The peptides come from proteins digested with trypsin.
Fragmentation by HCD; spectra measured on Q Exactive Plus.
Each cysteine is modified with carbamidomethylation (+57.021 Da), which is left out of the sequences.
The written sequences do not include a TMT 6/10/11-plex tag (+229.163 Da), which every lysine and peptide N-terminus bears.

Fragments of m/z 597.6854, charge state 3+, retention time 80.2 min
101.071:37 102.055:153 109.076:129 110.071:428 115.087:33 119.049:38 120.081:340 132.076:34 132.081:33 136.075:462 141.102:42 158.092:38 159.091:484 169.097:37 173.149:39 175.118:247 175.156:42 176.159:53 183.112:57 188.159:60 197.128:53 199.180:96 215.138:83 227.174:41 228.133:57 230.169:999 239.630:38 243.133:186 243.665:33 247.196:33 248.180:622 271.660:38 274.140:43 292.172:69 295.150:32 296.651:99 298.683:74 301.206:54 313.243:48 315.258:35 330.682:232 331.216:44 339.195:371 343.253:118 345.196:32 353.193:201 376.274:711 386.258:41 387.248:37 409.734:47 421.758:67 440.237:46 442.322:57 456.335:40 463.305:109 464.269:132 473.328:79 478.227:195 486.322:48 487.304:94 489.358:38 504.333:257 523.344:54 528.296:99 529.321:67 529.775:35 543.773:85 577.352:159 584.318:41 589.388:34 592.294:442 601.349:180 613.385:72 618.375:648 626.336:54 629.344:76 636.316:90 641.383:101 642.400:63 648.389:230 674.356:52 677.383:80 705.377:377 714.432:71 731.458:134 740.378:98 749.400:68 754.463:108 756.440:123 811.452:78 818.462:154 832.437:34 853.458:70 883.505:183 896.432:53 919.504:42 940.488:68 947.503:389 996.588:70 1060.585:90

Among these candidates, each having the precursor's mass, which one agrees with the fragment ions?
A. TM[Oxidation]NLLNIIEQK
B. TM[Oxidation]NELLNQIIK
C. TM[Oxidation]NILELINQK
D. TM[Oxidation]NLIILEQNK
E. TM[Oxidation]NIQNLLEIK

C: TM[Oxidation]NILELINQK. The b and y ions that match come to 7 for A, 5 for B, 10 for C, 7 for D and 6 for E.

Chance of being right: 99%
Annotated peaks: Q immonium = 101.071, E immonium = 102.055, cleaved tag = 230.169, b1 = 331.216, y1 = 376.274, y2-H2O = 486.322, y2 = 504.333, b3-CH4SO = 528.296, b3 = 592.294, y3-NH3 = 601.349, y3 = 618.375, b4-CH4SO = 641.383, y9-H2O^2 = 648.389, a4 = 677.383, b4 = 705.377, y4-NH3 = 714.432, y4 = 731.458, b5-CH4SO = 754.463, b5 = 818.462, b6-CH4SO = 883.505, a6 = 919.504, b6 = 947.503, b7-CH4SO = 996.588, b7 = 1060.585